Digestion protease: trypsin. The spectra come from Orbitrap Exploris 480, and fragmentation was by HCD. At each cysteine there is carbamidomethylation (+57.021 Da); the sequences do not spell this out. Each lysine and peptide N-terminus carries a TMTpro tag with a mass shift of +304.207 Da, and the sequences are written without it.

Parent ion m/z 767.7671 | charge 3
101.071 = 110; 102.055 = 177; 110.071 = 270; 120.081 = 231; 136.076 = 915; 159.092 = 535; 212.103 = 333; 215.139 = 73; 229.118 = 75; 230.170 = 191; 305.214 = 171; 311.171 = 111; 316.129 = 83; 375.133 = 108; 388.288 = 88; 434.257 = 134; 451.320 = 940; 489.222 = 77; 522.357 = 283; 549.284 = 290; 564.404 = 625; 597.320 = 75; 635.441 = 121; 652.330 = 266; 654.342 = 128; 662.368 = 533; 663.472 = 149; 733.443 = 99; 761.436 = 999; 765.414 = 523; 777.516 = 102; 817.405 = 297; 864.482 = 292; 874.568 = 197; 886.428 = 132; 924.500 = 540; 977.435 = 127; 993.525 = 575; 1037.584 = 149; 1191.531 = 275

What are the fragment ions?
451.320 -> y(1)+ | 564.404 -> y(2)+ | 663.472 -> y(3)+ | 777.516 -> y(4)+ | 874.568 -> y(5)+ | 434.257 -> b(1)+ | 549.284 -> b(2)+ | 662.368 -> b(3)+ | 761.436 -> b(4)+ | 924.500 -> b(5)+ | 1037.584 -> b(6)+ | 733.443 -> a(4)+ | 212.103 -> int(PN) | 215.139 -> int(LT) | 229.118 -> int(DL) | 311.171 -> int(PNV) | 102.055 -> immonium E | 136.076 -> immonium Y | 305.214 -> cleaved tag

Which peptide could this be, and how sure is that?
EDLVYLTSDSPNVLK
ID confidence: 99%
Alternative assignments: none

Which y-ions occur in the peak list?
y1, y2, y3, y4 and y5.